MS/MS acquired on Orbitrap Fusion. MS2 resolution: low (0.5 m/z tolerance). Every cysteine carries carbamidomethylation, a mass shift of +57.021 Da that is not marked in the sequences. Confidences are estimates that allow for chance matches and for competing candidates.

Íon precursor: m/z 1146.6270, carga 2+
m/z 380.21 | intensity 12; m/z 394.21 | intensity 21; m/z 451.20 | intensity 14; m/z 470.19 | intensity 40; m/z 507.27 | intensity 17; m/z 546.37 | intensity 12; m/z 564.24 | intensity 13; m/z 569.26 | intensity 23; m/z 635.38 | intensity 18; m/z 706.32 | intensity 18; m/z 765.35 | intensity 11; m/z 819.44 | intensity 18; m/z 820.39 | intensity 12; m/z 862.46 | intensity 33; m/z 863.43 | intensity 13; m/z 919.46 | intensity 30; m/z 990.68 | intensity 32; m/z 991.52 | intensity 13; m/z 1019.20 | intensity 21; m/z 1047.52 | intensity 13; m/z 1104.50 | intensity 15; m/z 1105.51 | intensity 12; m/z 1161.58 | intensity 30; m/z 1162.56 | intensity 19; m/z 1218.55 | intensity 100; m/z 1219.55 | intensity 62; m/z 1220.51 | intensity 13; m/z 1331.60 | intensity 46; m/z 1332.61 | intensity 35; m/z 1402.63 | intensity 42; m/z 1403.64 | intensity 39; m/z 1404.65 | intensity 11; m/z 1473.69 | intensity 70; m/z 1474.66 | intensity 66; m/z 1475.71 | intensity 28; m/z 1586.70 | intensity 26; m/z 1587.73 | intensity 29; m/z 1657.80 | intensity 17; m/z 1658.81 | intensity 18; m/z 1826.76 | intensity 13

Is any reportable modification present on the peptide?
Yes, namely a heavy SILAC label on R29.

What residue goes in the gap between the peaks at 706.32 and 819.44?
The distance between the peaks is 113.12, which fits the residue mass of leucine or isoleucine (L/I), 113.08.

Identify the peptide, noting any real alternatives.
{"GVVGPGPAAIAALGGGGAGPPVVGGGGGR[+10.0083]": "99%"}

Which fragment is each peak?
470.19 = y6, 546.37 = b7-H2O, 564.24 = b7, 569.26 = y7, 635.38 = b8, 706.32 = b9, 765.35 = y9, 819.44 = b10, 820.39 = b10+i, 862.46 = y10, 863.43 = y10+i, 919.46 = y11, 990.68 = y25^2 or y12, 1019.20 = y26^2, 1047.52 = y13, 1104.50 = y14, 1105.51 = y14+i, 1161.58 = y15, 1162.56 = y15+i, 1218.55 = y16, 1219.55 = y16+i, 1331.60 = y17, 1332.61 = y17+i, 1402.63 = y18, 1403.64 = y18+i, 1473.69 = y19, 1474.66 = y19+i, 1586.70 = y20, 1587.73 = y20+i, 1657.80 = y21, 1658.81 = y21+i

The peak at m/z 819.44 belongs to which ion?
The identity of the m/z 819.44 peak is b10: the first 10 residues (GVVGPGPAAI), charge 1+.

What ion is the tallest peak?
Identity of m/z 1218.55: y16 - the last 16 residues (GGGGAGPPVVGGGGGR), charge 1+.